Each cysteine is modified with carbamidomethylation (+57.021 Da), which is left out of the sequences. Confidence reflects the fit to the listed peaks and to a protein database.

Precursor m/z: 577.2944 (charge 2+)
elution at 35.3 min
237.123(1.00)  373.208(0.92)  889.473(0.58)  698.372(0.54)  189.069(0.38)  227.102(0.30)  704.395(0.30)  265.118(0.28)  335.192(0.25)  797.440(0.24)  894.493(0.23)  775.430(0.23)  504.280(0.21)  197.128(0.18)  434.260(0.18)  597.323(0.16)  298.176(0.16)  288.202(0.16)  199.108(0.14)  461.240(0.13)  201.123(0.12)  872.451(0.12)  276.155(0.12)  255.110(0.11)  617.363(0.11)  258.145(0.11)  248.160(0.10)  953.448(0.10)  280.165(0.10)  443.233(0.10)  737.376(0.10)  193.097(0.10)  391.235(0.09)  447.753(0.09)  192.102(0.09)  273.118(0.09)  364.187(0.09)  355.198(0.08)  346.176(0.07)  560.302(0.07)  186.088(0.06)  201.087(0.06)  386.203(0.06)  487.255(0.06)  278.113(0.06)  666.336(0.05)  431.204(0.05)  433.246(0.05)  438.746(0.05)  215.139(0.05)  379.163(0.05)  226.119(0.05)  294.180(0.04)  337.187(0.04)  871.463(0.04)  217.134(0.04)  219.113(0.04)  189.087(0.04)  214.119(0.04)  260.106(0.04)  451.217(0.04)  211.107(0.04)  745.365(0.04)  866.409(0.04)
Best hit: TYNASITLDR (near certain)
Mods: none
Precursor error: -2.8 ppm
Matched intensity: 42%
Backbone bonds with an ion: 5 of 9
Protein match: DNA topoisomerase I (LMXM_33_3440, E9B5D3)
Location: 411-420
Order taken from the database: T1-Y2, T7-R10
Ion assignments:
504.280  y4
617.363  y5
704.395  y6
775.430  y7
889.473  y8
265.118  b2
379.163  b3
273.118  y2-NH3
386.203  y3-NH3
487.255  y4-NH3
871.463  y8-H2O
872.451  y8-NH3
237.123  a2
373.208  int. ASIT

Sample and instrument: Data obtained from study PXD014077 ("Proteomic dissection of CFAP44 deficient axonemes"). The analysed material came from Leishmania mexicana MHOM/GT/2001/U1103. Experimental condition: strain: MHOM/GT/2001/U1103 Cas9 T7; material: flagellar skeletons (axonemes) of promastigotes; genotype: parental (Cas9 T7); extract: detergent- and salt-insoluble flagellar skeleton fraction. Protease: trypsin. Data were collected with HCD fragmentation on Q Exactive.